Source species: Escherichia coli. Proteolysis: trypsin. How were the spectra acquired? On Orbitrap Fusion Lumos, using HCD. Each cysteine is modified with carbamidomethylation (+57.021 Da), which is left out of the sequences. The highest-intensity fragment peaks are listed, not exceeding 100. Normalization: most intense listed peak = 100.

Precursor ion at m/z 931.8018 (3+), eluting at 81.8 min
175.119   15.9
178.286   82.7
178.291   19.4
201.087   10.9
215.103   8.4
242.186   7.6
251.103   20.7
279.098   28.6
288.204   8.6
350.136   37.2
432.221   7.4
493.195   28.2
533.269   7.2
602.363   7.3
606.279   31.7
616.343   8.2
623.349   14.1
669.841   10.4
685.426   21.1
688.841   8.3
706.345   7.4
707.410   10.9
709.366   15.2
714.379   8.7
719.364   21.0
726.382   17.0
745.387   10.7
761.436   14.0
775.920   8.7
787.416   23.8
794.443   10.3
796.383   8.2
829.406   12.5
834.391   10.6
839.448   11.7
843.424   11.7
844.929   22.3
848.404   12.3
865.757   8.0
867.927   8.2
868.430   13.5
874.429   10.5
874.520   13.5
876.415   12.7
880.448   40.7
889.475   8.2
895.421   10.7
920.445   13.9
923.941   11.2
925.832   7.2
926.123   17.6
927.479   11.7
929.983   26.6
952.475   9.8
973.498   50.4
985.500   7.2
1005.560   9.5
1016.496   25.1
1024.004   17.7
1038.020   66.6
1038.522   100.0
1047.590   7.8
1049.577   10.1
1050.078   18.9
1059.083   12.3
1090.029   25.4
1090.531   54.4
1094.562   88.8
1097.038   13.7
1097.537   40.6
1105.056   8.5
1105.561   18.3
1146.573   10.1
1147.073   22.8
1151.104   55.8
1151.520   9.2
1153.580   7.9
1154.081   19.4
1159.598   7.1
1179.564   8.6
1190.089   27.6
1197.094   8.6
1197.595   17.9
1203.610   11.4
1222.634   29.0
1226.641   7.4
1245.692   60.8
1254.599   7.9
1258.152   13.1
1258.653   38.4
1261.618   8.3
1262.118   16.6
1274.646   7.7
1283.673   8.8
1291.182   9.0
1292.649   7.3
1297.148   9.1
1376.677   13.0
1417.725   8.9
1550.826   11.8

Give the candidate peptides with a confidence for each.
DYAE[+14.0157]LLESVADRPDAEMLQTMLLR
ID confidence: 90%
Next best: none in contention

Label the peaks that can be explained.
m/z 175.12: y1
m/z 201.09: internal-AE
m/z 215.10: internal-AE[+14.0157]
m/z 251.10: a2
m/z 279.10: b2
m/z 288.20: y2
m/z 350.14: b3
m/z 493.20: b4
m/z 606.28: b5
m/z 688.84: b12++
m/z 709.37: y12++
m/z 719.36: b6
m/z 761.44: y6
m/z 787.42: y13++
m/z 844.93: y14++
m/z 848.40: b7
m/z 874.52: y7
m/z 880.45: y15++
m/z 926.12: p-NH3+++
m/z 929.98: y16++
m/z 973.50: y17++
m/z 1005.56: y8
m/z 1016.50: b9-H2O
m/z 1038.02: y18++
m/z 1038.52: y18++ M+1
m/z 1094.56: y19++
m/z 1151.10: y20++
m/z 1222.63: y21++
m/z 1258.15: y22++
m/z 1258.65: y22++ M+1
m/z 1376.68: b12
m/z 1417.73: y12

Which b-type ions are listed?
b2, b3, b4, b5, b6, b7 and b12.

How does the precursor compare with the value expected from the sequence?
The m/z calculates to 931.7981, so the error is +4.0 ppm.